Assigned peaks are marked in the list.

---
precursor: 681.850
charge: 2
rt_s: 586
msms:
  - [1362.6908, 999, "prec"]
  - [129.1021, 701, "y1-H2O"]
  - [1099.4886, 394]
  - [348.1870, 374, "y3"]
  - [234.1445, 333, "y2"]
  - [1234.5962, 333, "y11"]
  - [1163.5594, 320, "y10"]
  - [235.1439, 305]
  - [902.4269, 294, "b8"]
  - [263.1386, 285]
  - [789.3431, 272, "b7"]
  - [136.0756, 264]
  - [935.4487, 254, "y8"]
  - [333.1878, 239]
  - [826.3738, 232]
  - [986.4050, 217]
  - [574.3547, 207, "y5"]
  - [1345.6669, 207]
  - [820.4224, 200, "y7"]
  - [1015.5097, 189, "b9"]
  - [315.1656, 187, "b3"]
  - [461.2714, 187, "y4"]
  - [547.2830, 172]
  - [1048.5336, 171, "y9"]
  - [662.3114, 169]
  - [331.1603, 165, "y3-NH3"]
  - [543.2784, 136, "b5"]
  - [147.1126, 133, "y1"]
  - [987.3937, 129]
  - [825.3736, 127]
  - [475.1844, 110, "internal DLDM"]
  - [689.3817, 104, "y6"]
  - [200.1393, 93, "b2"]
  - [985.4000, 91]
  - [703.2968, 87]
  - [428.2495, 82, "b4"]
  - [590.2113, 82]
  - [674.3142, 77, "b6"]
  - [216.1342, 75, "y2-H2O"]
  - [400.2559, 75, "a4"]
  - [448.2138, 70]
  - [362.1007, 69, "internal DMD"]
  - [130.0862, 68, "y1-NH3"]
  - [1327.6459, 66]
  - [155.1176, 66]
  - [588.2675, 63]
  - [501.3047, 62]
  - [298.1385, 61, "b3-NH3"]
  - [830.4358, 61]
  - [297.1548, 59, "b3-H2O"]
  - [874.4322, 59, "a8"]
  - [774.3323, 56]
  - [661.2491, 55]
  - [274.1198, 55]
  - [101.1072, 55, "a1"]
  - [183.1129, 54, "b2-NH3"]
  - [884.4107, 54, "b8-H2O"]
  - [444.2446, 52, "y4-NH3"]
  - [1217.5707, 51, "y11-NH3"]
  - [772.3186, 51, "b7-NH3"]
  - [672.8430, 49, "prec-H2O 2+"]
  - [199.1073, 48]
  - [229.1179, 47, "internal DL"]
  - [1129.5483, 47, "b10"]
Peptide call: KADLDMDLLNSK
Certainty: firm
Lower-ranked matches: none
Formula: C57H99N15O21S
Backbone bonds with an ion: 11 of 11
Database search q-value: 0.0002
Measured neutral mass: 1361.685 Da

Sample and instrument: For digestion, trypsin was used. MS instrument: Orbitrap Fusion Lumos.